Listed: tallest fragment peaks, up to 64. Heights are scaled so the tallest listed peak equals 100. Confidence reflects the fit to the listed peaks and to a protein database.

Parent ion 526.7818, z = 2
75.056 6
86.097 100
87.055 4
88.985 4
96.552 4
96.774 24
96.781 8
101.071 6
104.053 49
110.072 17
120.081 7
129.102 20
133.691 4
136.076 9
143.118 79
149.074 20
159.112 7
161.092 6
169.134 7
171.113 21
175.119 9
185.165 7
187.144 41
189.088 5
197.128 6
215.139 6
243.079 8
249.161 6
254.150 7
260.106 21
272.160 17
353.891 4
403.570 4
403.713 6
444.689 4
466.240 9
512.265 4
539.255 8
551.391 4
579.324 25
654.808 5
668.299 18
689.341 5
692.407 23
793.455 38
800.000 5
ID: MQTLIYQR, probability 99%
Formula: C46H77N13O13S
Intensity explained: 50%
Bond coverage: 5 of 7
Protein: D-alanyl-D-alanine-carboxypeptidase/endopeptidase AmpH (ampH, P0AD71)
Position in protein: 283-290
Organism: Escherichia coli
Order not shown by the fragments: M1-Q2, Y6-Q7
Matched peaks:
86.097: L/I immonium
104.053: M immonium
187.144: int TL-CO
793.455: y6
579.324: y4
692.407: y5
260.106: b2
136.076: Y immonium
175.119: y1
466.240: y3
243.079: b2-NH3
197.128: int TL-H2O
101.071: Q immonium
215.139: int TL

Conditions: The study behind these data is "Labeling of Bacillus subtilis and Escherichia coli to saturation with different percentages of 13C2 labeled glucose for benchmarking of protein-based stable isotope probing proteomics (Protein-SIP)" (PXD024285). Species in the dataset: Escherichia coli and Bacillus subtilis subsp. subtilis 6051-HGW. Benchmark for protein-based stable isotope probing: Escherichia coli and Bacillus subtilis pure cultures were grown to saturation labeling with glucose in which 0 to 10% was replaced by single-carbon labeled 13C2 glucose (eight levels, triplicate cultures). Proteomes were measured to test algorithms estimating 13C content of peptides. Recorded for this sample: strain: K12; material: cells; medium: M9 minimal medium with glucose; treatment: glucose-2-13C labeling; dose: 0% 13C2 glucose (natural abundance). Digestion: trypsin. Acquisition: HCD on Q Exactive Plus.